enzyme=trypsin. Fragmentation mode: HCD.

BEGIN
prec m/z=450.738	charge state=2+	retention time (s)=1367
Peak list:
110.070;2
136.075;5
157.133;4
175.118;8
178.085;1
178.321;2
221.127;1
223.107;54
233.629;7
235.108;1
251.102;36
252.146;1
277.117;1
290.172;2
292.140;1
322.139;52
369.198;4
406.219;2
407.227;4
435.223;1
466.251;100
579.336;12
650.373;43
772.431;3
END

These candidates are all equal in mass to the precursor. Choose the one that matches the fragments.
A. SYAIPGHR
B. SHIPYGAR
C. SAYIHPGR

Select A (SYAIPGHR). In terms of matched b and y ions, the counts are 10 for A, 2 for B and 8 for C.

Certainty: 99%
Matched peaks:
110.070,immonium H
136.075,immonium Y
175.118,y(1)
223.107,a(2)
233.629,y(4)++
235.108,int YA
251.102,b(2)
290.172,y(5)++
292.140,int PGH
322.139,b(3)
369.198,y(3)
407.227,a(4)
435.223,b(4)
466.251,y(4)
579.336,y(5)
650.373,y(6)